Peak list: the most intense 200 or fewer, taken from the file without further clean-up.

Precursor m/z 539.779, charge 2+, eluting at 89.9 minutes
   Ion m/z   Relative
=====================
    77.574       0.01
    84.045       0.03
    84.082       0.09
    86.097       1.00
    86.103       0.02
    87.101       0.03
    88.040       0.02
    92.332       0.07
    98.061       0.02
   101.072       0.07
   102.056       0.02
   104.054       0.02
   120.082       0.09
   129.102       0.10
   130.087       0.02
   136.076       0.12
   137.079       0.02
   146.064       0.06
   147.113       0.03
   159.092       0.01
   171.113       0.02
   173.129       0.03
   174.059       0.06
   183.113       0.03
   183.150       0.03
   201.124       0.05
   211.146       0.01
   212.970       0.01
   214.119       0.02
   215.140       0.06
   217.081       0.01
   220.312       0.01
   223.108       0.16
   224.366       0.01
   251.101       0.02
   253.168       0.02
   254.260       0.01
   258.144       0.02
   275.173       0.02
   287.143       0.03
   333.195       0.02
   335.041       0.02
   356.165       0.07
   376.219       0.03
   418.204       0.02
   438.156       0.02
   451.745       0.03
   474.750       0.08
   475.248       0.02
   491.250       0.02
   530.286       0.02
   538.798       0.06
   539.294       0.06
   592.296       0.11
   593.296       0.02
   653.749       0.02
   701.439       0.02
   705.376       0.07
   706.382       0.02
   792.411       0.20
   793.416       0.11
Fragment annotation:
84.05	immonium Q-NH3
84.08	immonium K-NH3
86.10	immonium L/I
87.10	immonium L/I iso1
88.04	immonium D
101.07	immonium Q
104.05	immonium M
129.10	y1-H2O+
130.09	y1-NH3+
146.06	a1+
147.11	y1+
173.13	IS-CO internal
174.06	b1+
183.11	IS-H2O internal
201.12	IS internal
215.14	LT internal
217.08	TD internal
258.14	y2-NH3+
275.17	y2+
287.14	b2+
356.17	b3-H2O+
376.22	y3+
491.25	y4+
592.30	y5+
593.30	y5+ iso1
705.38	y6+
706.38	y6+ iso1
792.41	y7+
793.42	y7+ iso1
Plausible peptides: {"[Acetyl]-MISLTDTQK": "very strong"}
Modified residues: acetylation on the N-terminus; Elemental formula: C45H79N11O17S; Matched intensity: 69%; Cleavages seen: 8 of 8; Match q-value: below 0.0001; Precursor neutral mass: 1077.543 Da; Stretches of unproven order: none

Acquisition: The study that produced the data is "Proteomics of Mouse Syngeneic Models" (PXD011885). Sample source (organism): Mus musculus. The sample: strain: RENCA; tumor type: renal cancer; extract: membrane-enriched fraction. Digest: trypsin. MS/MS on Q Exactive, fragmentation by HCD.